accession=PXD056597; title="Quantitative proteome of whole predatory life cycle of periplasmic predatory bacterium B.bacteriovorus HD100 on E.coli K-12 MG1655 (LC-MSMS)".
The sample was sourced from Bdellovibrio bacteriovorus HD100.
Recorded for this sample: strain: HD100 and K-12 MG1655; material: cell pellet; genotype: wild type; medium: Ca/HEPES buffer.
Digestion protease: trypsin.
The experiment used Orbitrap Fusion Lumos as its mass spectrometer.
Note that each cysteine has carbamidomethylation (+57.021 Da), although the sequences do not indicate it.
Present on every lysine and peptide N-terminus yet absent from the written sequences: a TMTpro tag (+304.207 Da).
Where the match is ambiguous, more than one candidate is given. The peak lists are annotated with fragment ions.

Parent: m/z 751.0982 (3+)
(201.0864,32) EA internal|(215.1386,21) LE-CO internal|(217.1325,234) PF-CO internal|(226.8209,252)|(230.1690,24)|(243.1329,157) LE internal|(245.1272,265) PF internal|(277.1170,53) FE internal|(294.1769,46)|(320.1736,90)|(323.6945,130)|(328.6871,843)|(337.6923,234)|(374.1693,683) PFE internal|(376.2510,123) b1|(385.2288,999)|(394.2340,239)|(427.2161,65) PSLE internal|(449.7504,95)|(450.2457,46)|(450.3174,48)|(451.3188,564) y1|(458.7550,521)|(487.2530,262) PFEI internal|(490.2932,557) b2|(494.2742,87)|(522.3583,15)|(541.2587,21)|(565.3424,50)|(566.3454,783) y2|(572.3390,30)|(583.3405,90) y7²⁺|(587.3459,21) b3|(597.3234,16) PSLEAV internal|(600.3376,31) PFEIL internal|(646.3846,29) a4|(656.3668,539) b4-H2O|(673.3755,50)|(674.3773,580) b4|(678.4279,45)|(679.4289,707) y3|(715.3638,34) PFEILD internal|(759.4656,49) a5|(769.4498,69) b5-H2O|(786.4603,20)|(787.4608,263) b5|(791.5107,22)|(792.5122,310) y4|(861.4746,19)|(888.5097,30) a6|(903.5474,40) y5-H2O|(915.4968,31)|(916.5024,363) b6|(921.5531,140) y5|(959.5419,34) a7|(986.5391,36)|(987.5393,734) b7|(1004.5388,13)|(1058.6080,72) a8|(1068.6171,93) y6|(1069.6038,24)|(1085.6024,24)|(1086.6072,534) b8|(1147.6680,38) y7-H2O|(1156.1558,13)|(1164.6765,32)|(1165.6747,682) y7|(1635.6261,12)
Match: ANPSLEAVPFEILDK
Confidence: very strong
Matched intensity: 69%
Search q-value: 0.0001
Protein: ABC-type lipoprotein transporter, permease protein (lolC2, Q6MIJ1)
Protein positions: 239-253
Species: Bdellovibrio bacteriovorus
Order taken from the database: none